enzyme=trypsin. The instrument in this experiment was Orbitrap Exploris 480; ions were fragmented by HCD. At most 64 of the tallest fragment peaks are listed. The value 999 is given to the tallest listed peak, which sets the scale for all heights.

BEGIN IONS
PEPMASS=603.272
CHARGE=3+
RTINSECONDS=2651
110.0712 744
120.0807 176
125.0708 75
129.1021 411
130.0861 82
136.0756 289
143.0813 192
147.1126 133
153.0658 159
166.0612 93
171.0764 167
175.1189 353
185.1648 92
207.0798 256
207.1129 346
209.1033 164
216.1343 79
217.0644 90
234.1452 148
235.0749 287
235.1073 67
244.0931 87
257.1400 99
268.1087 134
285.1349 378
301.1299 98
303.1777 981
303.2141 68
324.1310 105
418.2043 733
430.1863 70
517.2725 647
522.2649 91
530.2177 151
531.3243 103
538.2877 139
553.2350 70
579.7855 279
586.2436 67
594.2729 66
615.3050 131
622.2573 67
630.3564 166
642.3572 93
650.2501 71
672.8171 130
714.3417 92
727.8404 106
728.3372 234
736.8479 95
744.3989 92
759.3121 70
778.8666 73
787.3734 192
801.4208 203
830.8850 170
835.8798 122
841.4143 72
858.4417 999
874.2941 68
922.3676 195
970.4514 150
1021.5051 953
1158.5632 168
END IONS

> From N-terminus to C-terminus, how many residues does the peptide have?
17 residues.

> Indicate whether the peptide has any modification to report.
Yes, as follows: oxidation on M1.

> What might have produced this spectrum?
* M[+15.9949]STQDAHYGGNLVDGAR [confident, 99%]

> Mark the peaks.
  175.1189 y1
  303.1777 y3
  418.2043 y4
  517.2725 y5
  630.3564 y6
  744.3989 y7
  801.4208 y8
  858.4417 y9
  1021.5051 y10
  1158.5632 y11
  579.7855 y11²⁺
  615.3050 y12²⁺
  672.8171 y13²⁺
  736.8479 y14²⁺
  787.3734 y15²⁺
  830.8850 y16²⁺
  235.0749 b2
  650.2501 b6
  841.4143 y9-NH3
  727.8404 y14-H2O²⁺
  728.3372 y14-NH3²⁺
  171.0764 b2-CH4SO
  217.0644 b2-H2O
  586.2436 b6-CH4SO
  207.0798 a2
  209.1033 internal AH
  244.0931 internal QD
  301.1299 internal HY
  324.1310 internal DAH
  110.0712 H immonium
  136.0756 Y immonium

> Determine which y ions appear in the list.
y1, y3, y4, y5, y6, y7, y8, y9, y10, y11, y12, y13, y14, y15 and y16.